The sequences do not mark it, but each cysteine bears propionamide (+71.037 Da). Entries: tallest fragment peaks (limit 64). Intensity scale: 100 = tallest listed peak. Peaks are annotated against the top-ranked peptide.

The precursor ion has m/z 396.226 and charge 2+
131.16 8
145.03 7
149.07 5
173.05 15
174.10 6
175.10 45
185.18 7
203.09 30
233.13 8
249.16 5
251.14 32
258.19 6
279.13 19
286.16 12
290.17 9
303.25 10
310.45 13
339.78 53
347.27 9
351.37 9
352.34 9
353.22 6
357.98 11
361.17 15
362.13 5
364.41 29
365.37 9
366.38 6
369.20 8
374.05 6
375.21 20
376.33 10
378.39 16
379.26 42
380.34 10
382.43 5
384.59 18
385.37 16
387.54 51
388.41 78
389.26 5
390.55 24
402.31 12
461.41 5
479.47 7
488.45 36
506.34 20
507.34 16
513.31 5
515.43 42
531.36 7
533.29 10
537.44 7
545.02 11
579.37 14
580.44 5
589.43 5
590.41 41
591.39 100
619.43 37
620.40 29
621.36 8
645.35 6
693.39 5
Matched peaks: a2 at 145.03; b2 at 173.05; y1 at 175.10; a3 at 258.19; b3 at 286.16; y3 at 375.21; precursor-H2O++ at 387.54; y4 at 506.34; y5 at 619.43
Plausible peptides:
1. TAIMLSR 80%
Precursor neutral mass: 790.437 Da

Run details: Sample: Clostridioides difficile 630. Cytosolic protein from sonicated cells, 14N sample mixed 1:1 with 15N heavy standard, SDS-PAGE with 10 gel slices, in-gel trypsin digestion, iRT peptides; nanoLC C18 80 min gradient, LTQ Orbitrap Velos Pro, top-20 DDA. Recorded for this sample: strain: 630Δerm; material: cells; extract: cytosolic protein fraction; medium: brain heart infusion (BHI) complex medium; time: late exponential phase; internal standard: 15N-labelled cells grown on 15N-CDCM. Protease used: trypsin. Instrument: LTQ Orbitrap Velos; fragmentation: CID. Fragments were measured at unit resolution, so match them within 0.5 m/z.